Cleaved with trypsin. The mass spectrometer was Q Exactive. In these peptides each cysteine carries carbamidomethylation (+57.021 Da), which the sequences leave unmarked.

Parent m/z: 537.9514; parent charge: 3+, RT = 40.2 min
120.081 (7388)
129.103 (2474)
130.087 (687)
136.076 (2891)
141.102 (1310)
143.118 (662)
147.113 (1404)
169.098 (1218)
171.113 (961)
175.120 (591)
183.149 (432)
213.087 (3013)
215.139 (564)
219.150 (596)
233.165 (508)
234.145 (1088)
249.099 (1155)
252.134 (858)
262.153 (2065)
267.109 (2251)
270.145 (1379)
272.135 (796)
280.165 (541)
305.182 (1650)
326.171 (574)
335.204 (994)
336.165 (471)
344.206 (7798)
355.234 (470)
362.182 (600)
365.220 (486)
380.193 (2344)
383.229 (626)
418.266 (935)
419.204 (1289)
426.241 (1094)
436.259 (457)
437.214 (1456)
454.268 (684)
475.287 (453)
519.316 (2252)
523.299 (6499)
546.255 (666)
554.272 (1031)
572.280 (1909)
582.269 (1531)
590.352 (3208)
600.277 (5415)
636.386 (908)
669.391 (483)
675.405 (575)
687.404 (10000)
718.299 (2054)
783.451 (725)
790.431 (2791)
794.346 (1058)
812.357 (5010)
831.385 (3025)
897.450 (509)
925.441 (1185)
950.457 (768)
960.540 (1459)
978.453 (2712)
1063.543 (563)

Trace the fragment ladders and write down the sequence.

The precursor is at m/z 537.9514, its charge is 3+, and its neutral mass is 1610.832 Da.

y ions, from the C-terminus, starting at water plus a proton (19.018):
y1 147.113: +128.095 = K
y2 234.145: +87.032 = S
y3 305.182: +71.037 = A
y4 418.266: +113.084 = L/I
y5 519.316: +101.050 = T
y6 590.352: +71.036 = A
y7 687.404: +97.052 = P
Final y -> MH+: 924.44 = a gap, not read here

b series, reading in from the N-terminus, initial value a proton (1.007):
b2 267.109: +266.102 = maybe E + H; order not shown
b3 380.193: +113.084 = L/I
b4 437.214: +57.021 = G
b5 600.277: +163.063 = Y
b7 812.357: +212.080 = maybe D + P; order not shown
b8 925.441: +113.084 = L/I

Sequence with mass gaps: (266.102 Da)LGY(212.080 Da)LPATLASK. Read L as L or I.

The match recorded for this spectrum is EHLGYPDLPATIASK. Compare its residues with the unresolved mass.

- EH: calculated 266.102, observed 266.102
- PD: calculated 212.080, observed 212.080
The peptide's calculated mass is 1610.830 Da.

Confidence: 0.99
Assignments: y1-H2O at 129.103; y1-NH3 at 130.087; Imm-Y at 136.076; int PA-CO at 141.102; int LG-CO at 143.118; y1 at 147.113; int PA at 169.098; int LG at 171.113; int PD at 213.087; int TI at 215.139; y2 at 234.145; b2-H2O at 249.099; int PAT-H2O at 252.134; b2 at 267.109; int PAT at 270.145; y3 at 305.182; int PDL at 326.171; y7-H2O++ at 335.204; y7++ at 344.206; b3-H2O at 362.182; b3 at 380.193; int LPAT at 383.229; y4 at 418.266; b4-H2O at 419.204; b4 at 437.214; int PATIA at 454.268; y5 at 519.316; a5 at 572.280; b5-H2O at 582.269; y6 at 590.352; b5 at 600.277; y7-H2O at 669.391; y7 at 687.404; b7-H2O at 794.346; b7 at 812.357; a8 at 897.450; b8 at 925.441